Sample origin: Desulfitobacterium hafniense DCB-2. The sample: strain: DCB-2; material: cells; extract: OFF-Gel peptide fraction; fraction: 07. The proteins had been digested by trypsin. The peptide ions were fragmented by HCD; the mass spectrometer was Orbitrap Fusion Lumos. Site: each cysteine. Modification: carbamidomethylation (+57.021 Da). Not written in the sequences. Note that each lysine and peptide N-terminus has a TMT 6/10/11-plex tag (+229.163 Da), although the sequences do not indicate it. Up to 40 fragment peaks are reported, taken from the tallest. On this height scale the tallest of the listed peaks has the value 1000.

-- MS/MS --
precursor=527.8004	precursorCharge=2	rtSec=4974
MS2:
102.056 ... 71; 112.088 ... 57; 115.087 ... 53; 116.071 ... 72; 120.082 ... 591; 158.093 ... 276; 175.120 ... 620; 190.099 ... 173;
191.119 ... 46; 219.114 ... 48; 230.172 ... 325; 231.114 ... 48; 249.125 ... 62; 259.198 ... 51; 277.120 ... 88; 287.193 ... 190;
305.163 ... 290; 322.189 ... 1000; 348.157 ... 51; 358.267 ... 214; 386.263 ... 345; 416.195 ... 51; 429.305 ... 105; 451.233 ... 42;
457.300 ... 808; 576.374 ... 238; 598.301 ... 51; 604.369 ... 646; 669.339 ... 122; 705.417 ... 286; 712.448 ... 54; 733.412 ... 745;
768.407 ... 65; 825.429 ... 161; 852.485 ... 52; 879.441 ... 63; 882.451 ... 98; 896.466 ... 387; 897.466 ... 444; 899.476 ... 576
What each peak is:
ion	m/z
y1	175.120
y2	322.189
y3	451.233
y4	598.301
y5	669.339
y6	768.407
b1	287.193
b2	386.263
b3	457.300
b4	604.369
b5	733.412
y1-NH3	158.093
y2-NH3	305.163
a1	259.198
a2	358.267
a3	429.305
a4	576.374
a5	705.417
internal-AF-CO	191.119
internal-AF	219.114
internal-FE-CO	249.125
internal-FE	277.120
internal-AFE	348.157
immonium E	102.056
immonium R-NH3	112.088
immonium F	120.082
cleaved tag	230.172
Potential peptides:
#1 GVAFEFR 99%
PTMs: only the fixed ones
Chemical formula: C47[13C]4H76N11[15N]O12
Mass error: +5.0 ppm
Backbone bonds with an ion: 6 of 6
Protein match: Cytochrome d ubiquinol oxidase, subunit II (Dhaf_1311, B8G249)
Position in protein: 97-103
Neutral mass: 1053.586 Da
Residues the ladder does not order: none